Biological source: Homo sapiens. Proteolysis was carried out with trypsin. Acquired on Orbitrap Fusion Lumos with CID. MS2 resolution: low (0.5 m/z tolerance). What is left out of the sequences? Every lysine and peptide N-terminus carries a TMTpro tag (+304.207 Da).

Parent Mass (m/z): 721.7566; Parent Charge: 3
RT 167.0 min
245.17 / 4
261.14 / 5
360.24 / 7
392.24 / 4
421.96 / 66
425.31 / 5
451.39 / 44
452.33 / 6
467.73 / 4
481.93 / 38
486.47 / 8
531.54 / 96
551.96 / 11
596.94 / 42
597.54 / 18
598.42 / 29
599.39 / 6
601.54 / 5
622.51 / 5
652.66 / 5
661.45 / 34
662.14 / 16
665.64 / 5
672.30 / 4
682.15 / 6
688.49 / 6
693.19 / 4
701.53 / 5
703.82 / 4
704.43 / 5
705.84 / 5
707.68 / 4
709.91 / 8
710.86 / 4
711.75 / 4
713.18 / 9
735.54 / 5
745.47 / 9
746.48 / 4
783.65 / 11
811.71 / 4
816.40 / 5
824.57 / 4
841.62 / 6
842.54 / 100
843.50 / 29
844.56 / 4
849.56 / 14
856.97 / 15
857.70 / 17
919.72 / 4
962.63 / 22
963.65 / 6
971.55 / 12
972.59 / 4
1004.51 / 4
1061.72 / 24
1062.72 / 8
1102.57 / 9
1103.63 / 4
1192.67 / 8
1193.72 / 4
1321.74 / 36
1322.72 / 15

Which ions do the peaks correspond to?
451.39: y1
598.42: y2
745.47: y3
842.54: y4
421.96: y4^2+
971.55: y5
486.47: y5^2+
1102.57: y6
551.96: y6^2+
601.54: y7^2+
452.33: b1
622.51: b3
735.54: b4
849.56: b5
962.63: b6
481.93: b6^2+
1061.72: b7
531.54: b7^2+
1192.67: b8
596.94: b8^2+
1321.74: b9
661.45: b9^2+
709.91: b10^2+
783.65: b11^2+
824.57: y4-H2O
856.97: b12^2+ or y12^2+
599.39: y2 iso1
746.48: y3 iso1
843.50: y4 iso1
963.65: b6 iso1
972.59: y5 iso1
1062.72: b7 iso1
1103.63: y6 iso1
1193.72: b8 iso1
1322.72: b9 iso1

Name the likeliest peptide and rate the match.
FGLLNIVMEPFFK
Chance of being right: 0.99

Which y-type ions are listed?
y1, y2, y3, y4, y5, y6 and y7.

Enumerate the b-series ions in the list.
b1, b3, b4, b5, b6, b7, b8, b9, b10 and b11.

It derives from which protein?
Dihydroxyacetone phosphate acyltransferase (GNPAT, O15228), residues 257 to 269.